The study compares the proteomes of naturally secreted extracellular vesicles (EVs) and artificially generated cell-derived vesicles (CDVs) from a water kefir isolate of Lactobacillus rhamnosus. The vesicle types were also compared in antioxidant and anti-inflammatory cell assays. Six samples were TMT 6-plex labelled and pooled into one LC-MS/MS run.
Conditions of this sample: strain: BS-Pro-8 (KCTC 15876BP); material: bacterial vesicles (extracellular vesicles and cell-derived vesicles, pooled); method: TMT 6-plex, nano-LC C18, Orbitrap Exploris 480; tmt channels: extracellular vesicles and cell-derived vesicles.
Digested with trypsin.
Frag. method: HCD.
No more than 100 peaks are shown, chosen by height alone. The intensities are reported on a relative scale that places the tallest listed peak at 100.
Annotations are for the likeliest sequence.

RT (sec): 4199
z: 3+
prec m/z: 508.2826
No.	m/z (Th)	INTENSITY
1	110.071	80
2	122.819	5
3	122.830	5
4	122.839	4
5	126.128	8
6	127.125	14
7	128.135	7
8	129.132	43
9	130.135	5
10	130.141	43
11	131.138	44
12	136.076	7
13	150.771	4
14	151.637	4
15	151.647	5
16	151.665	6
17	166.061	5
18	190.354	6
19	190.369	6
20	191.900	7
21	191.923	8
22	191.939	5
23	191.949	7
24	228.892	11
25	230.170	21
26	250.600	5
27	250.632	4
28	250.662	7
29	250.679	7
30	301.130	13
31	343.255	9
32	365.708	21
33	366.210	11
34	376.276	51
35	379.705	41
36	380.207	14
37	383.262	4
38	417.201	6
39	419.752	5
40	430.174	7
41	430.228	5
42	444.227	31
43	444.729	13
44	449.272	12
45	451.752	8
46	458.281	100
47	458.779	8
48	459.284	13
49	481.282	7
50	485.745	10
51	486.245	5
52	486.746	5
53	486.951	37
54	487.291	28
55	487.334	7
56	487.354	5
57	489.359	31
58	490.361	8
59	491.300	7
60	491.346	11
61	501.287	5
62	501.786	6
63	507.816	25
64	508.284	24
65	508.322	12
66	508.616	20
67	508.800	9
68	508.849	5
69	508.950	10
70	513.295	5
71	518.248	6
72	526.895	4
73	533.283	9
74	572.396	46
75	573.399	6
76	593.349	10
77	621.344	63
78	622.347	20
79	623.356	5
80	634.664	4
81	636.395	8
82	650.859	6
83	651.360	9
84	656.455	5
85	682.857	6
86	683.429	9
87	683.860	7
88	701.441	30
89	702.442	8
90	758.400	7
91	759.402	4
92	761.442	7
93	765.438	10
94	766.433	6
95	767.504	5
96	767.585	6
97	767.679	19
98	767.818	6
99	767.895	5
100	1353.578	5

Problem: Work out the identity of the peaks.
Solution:
mz,ion
110.071,H immonium
126.128,tag reporter
127.125,tag reporter
128.135,tag reporter
129.132,tag reporter
130.135,tag reporter
130.141,tag reporter
131.138,tag reporter
136.076,Y immonium
230.170,intact tag
301.130,int. YH
343.255,b1
376.276,y1
379.705,b4^2+
380.207,b4^2+ M+1
419.752,y5-64^2+
430.174,int. YHE
444.227,b5^2+
444.729,b5^2+ M+1
451.752,y5^2+
458.281,b2
459.284,b2 M+1
486.951,parent-64^3+
489.359,y2
490.361,y2 M+1
501.287,y6-64^2+
501.786,y6-64^2+ M+1
508.284,parent^3+
508.616,parent^3+ M+1
508.950,parent^3+ M+2
533.283,y6^2+
572.396,y3-64
573.399,y3-64 M+1
593.349,a3
621.344,b3
622.347,b3 M+1
623.356,b3 M+2
636.395,y3
701.441,y4-64
702.442,y4-64 M+1
758.400,b4
759.402,b4 M+1
765.438,y4

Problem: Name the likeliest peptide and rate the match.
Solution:
* [TMT6plex]-LDYHEM[Oxidation]LK[TMT6plex] [confident]

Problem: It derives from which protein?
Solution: Glycosyl transferase family 2 (CYJ91_08815, A0AAP8IZJ3), residues 142 to 149; number of other genes with the same peptide: 2.